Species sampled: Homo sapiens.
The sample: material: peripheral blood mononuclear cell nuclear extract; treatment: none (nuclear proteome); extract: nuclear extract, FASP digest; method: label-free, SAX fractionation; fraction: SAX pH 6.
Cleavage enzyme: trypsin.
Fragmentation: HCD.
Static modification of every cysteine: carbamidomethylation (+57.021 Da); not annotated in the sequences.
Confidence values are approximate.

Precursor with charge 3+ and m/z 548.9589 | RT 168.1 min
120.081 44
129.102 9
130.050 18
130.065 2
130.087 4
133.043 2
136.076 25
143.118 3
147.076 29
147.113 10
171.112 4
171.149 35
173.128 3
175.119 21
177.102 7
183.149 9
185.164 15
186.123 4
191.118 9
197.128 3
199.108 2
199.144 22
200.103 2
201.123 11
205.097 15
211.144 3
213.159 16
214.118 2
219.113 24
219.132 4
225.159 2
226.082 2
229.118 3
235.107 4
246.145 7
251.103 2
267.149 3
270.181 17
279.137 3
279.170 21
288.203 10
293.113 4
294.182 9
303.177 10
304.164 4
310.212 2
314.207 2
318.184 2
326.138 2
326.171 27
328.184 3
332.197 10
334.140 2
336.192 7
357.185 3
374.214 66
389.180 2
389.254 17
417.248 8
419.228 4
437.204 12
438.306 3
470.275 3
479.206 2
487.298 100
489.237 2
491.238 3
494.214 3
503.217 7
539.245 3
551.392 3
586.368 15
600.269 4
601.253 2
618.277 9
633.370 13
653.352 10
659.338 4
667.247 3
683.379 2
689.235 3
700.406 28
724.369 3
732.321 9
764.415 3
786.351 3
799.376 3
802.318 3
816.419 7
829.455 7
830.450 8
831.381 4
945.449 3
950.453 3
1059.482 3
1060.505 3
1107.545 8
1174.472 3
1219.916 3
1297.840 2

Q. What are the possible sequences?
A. VVEPLDYENVIAQR [firm]

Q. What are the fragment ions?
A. y4 at 487.298, y3 at 374.214, a2 at 171.149, y6 at 700.406, internal VEP at 326.171, immonium Y at 136.076, b2 at 199.144, y1 at 175.119, internal VI at 213.159, y5 at 586.368, internal VI-CO at 185.164, internal VE-CO at 201.123, y2 at 303.177, b6 at 653.352, internal PL-CO at 183.149, internal PLDYEN at 732.321, internal PLDYE at 618.277, y9 at 1107.545, y7 at 829.455, b7 at 816.419, internal NV-CO at 186.123, y11(2+) at 659.338, internal YE at 293.113, b9 at 1059.482, b3 at 328.184, b8 at 945.449, internal PL at 211.144, y4-NH3 at 470.275, y3-NH3 at 357.185, internal VE at 229.118, y6-NH3 at 683.379, internal NV at 214.118, internal PLDY at 489.237, internal AQ at 200.103